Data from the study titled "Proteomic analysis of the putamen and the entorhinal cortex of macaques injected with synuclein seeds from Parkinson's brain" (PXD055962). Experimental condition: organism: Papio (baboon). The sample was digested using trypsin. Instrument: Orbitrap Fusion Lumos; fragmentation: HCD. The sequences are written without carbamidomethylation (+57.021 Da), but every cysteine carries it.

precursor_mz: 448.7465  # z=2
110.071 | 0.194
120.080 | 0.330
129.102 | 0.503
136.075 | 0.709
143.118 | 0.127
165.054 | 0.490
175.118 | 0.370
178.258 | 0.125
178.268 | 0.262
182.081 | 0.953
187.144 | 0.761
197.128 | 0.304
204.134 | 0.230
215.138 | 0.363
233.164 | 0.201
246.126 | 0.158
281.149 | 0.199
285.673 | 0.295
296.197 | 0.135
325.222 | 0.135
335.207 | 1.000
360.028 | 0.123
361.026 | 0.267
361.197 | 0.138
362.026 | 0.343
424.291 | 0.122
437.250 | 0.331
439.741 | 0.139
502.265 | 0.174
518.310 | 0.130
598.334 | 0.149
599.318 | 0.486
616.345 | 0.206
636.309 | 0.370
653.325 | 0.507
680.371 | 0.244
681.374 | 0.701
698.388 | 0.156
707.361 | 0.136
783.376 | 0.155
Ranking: not identified
Measured neutral mass: 895.478 Da